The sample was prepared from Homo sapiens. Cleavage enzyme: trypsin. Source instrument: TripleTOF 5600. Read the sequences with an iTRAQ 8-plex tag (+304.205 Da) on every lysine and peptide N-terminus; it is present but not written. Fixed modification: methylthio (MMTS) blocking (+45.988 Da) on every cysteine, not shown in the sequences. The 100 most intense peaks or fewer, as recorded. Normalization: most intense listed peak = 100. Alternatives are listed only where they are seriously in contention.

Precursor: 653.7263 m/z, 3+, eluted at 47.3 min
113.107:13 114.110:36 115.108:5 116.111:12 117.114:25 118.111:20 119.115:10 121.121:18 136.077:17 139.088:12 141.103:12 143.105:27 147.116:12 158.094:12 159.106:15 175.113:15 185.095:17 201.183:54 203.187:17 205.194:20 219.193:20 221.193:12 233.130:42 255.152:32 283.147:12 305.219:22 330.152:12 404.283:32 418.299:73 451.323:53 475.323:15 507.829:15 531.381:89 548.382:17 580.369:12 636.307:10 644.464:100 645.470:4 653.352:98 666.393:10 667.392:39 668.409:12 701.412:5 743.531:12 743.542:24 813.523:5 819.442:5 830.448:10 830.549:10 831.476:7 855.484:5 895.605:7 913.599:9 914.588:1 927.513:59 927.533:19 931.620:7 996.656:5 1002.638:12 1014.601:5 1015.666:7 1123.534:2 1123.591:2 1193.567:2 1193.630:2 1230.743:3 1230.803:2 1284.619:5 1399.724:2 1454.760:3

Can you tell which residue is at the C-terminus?
Lysine, i.e. K.

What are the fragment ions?
tag reporter = 113.107, tag reporter = 114.110, tag reporter = 115.108, tag reporter = 116.111, tag reporter = 117.114, tag reporter = 118.111, tag reporter = 119.115, tag reporter = 121.121, immonium Y = 136.077, b1 = 418.299, y1 = 451.323, b2 = 531.381, y2 = 580.369, b3 = 644.464, b3+i = 645.470, y3 = 667.392, b4 = 743.531, y4 = 830.448, b5 = 830.549, b6-H2O = 913.599, y5 = 927.513, b6 = 931.620

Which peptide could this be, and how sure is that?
{"LLIVSTTPYSEK": "high"}